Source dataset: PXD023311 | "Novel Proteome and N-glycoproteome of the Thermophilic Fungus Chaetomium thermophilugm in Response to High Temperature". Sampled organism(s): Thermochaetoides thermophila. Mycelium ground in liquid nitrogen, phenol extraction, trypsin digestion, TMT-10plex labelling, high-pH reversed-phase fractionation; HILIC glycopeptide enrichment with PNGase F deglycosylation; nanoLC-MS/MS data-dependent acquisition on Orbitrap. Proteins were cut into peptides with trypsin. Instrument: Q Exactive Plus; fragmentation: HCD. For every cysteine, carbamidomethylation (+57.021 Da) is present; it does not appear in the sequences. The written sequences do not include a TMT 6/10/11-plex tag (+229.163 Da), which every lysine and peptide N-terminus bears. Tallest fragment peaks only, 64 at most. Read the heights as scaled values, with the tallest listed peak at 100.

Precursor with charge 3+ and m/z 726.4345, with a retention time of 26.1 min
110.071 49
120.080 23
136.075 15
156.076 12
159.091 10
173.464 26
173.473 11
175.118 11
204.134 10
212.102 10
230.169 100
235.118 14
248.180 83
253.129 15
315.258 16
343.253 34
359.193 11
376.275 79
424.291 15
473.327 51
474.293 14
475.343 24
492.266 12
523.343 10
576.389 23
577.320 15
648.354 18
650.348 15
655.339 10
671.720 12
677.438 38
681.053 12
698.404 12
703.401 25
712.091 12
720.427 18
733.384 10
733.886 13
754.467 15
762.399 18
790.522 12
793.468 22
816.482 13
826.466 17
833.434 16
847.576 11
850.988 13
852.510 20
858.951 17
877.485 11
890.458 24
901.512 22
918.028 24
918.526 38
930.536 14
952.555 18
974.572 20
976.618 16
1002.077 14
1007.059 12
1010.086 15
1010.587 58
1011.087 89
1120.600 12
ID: IMTQLNSALENKK (confidence 0.99)
Formula: C87[13C]12H172N21[15N]3O27S
Calculated monoisotopic mass: 2176.2858 Da
Share of listed intensity explained: 33%
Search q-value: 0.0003
Measured neutral mass: 2176.282 Da
Order not shown by the fragments: T3-Q4, S7-L9, N11-K12
Assigned peaks:
110.071 49 ?
120.080 23 ?
136.075 15 ?
156.076 12 ?
159.091 10 ?
173.464 26 ?
173.473 11 ?
175.118 11 ?
204.134 10 ?
212.102 10 ?
230.169 100 cleaved tag
235.118 14 ?
248.180 83 ?
253.129 15 ?
315.258 16 a1
343.253 34 b1
359.193 11 ?
376.275 79 y1
424.291 15 y3(2+)
473.327 51 ?
474.293 14 b2
475.343 24 ?
492.266 12 ?
523.343 10 ?
576.389 23 ?
577.320 15 ?
648.354 18 ?
650.348 15 ?
655.339 10 ?
671.720 12 ?
677.438 38 ?
681.053 12 ?
698.404 12 ?
703.401 25 b4
712.091 12 ?
720.427 18 p-18(3+)
733.384 10 ?
733.886 13 ?
754.467 15 ?
762.399 18 ?
790.522 12 ?
793.468 22 y10-17(2+)
816.482 13 b5
826.466 17 ?
833.434 16 ?
847.576 11 y3
850.988 13 ?
852.510 20 y11(2+)
858.951 17 ?
877.485 11 ?
890.458 24 ?
901.512 22 b12(2+)
918.028 24 y12(2+)
918.526 38 y12(2+)+i
930.536 14 b6
952.555 18 ?
974.572 20 ?
976.618 16 y4
1002.077 14 ?
1007.059 12 ?
1010.086 15 ?
1010.587 58 ?
1011.087 89 ?
1120.600 12 ?